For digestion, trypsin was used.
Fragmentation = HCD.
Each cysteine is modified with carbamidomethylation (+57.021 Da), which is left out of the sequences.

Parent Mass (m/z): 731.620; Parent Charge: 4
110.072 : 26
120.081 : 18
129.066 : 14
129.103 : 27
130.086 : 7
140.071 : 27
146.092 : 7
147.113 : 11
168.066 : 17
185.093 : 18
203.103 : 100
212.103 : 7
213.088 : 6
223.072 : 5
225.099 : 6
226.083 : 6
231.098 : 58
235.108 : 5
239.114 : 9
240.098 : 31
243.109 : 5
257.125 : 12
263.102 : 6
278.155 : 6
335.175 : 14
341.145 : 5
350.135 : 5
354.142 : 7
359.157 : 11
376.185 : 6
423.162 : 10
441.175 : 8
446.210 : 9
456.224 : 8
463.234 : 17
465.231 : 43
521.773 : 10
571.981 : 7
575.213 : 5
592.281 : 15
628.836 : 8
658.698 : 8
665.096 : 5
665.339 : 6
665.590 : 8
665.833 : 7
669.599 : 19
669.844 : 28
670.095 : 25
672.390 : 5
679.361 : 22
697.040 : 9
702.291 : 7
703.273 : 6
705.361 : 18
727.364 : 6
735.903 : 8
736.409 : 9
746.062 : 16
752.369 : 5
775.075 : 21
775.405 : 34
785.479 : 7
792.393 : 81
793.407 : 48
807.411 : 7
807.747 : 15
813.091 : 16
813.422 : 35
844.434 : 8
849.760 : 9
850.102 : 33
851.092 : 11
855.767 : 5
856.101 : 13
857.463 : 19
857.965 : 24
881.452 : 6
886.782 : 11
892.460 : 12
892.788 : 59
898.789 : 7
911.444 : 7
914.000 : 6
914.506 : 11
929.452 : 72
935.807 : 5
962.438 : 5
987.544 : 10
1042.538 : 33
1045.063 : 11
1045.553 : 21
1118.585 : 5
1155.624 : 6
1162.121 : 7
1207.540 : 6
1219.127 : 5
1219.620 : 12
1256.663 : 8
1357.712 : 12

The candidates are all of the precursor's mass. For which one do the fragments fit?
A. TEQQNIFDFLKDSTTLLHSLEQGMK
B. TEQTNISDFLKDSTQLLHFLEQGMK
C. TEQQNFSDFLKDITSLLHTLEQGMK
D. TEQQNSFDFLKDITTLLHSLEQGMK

Answer: D
b and y ions matched: 24 for A, 10 for B, 26 for C and 34 for D.

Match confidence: high
Annotated peaks: 110.072 is imm H | 120.081 is imm F | 129.103 is y_1-H2O | 130.086 is y_1-NH3 | 147.113 is y_1 | 203.103 is a_2 | 213.088 is b_2-H2O | 225.099 is int. HS | 231.098 is b_2 | 235.108 is int. SF | 243.109 is int. QN | 257.125 is int. QQ | 263.102 is int. FD | 278.155 is y_2 | 335.175 is y_3 | 341.145 is b_3-H2O | 350.135 is int. SFD | 359.157 is b_3 | 376.185 is int. DFL | 446.210 is y_4-NH3 | 456.224 is y_8-H2O++ | 463.234 is y_4 | 465.231 is y_8++ | 521.773 is y_9++ | 571.981 is y_15+++ | 592.281 is y_5 | 628.836 is y_11++ | 658.698 is y_17+++ | 679.361 is y_12++ | 697.040 is y_18+++ | 705.361 is y_6 | 727.364 is parent-NH3++++ | 735.903 is y_13++ | 736.409 is y_13++ 13C | 746.062 is y_19+++ | 775.075 is y_20+++ | 775.405 is y_20+++ 13C | 792.393 is y_7 | 793.407 is y_14++ | 813.091 is y_21+++ | 813.422 is y_21+++ 13C | 855.767 is y_22+++ | 856.101 is y_22+++ 13C | 857.463 is y_15++ | 857.965 is y_15++ 13C | 911.444 is y_8-H2O | 914.000 is y_16++ | 914.506 is y_16++ 13C | 929.452 is y_8 | 987.544 is y_17++ | 1042.538 is y_9 | 1045.063 is y_18++ | 1118.585 is y_19++ | 1155.624 is y_10 | 1162.121 is y_20++ | 1219.127 is y_21++ | 1219.620 is y_21++ 13C | 1256.663 is y_11 | 1357.712 is y_12